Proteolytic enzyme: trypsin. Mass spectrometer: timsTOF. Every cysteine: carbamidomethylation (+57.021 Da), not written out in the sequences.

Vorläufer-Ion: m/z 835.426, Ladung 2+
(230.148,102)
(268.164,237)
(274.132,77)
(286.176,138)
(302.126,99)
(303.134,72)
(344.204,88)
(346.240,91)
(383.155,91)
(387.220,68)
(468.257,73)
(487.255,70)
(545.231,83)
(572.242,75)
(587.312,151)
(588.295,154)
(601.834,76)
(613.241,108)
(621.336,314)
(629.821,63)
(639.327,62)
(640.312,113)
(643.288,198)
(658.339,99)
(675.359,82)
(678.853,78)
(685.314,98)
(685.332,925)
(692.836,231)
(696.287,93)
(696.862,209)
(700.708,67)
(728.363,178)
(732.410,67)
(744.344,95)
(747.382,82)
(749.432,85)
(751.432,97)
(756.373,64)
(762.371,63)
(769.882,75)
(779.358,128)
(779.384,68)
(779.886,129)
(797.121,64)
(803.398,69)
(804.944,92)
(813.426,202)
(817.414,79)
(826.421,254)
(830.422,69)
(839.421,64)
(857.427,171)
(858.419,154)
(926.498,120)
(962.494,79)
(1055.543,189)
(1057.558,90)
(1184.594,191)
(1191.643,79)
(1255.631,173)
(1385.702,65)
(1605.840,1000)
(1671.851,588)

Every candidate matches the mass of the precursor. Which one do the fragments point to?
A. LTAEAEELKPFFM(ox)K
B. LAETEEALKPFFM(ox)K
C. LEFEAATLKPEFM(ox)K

A

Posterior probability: 99%
Annotated peaks:
- 588.295: y4
- 685.332: y5
- 813.426: y6
- 926.498: y7
- 1055.543: y8
- 1184.594: y9
- 1255.631: y10
- 692.836: y11^2
- 728.363: y12^2
- 286.176: b3
- 744.344: b7
- 857.427: b8
- 762.371: b13^2
- 230.148: y2-CH4SO
- 621.336: y5-CH4SO
- 749.432: y6-CH4SO
- 769.882: y13-H2O^2
- 268.164: b3-H2O
- 839.421: b8-H2O
- 826.421: parent-H2O^2